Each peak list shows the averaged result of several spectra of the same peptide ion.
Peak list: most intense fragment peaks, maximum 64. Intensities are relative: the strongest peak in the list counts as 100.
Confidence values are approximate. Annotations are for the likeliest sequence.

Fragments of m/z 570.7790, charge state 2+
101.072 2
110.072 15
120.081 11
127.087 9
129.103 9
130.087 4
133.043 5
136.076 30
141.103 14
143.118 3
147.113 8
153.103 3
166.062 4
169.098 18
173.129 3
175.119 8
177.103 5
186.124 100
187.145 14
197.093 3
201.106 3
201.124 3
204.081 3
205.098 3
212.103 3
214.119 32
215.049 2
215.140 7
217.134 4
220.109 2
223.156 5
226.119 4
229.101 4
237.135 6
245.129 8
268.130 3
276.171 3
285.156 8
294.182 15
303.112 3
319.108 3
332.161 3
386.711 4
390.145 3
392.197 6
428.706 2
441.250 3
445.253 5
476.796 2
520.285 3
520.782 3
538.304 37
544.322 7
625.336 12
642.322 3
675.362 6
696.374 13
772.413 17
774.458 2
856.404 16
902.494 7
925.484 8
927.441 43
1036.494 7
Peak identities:
| m/z | ion |
|---|---|
| 147.113 | y1 |
| 294.182 | y2 |
| 441.250 | y3 |
| 538.304 | y4 |
| 625.336 | y5 |
| 696.374 | y6 |
| 856.404 | y7 |
| 428.706 | y7^2 |
| 927.441 | y8 |
| 214.119 | b2 |
| 285.156 | b3 |
| 129.103 | y1-H2O |
| 130.087 | y1-NH3 |
| 276.171 | y2-H2O |
| 520.285 | y4-H2O |
| 197.093 | b2-NH3 |
| 268.130 | b3-NH3 |
| 186.124 | a2 |
| 217.134 | int. PF-CO |
| 245.129 | int. PF |
| 303.112 | int. AC(cam)A |
| 319.108 | int. C(cam)AS |
| 332.161 | int. SPF |
| 390.145 | int. AC(cam)AS |
| 392.197 | int. PFF |
| 120.081 | Imm-F |
| 133.043 | Imm-C(cam) |
Proposed peptides:
#1 NVAC(cam)ASPFFK: 0.99
Calculated mass: 1139.5434 Da
Stretches of unproven order: N1-V2

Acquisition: Origin (species): Escherichia coli. The fragments were produced by HCD.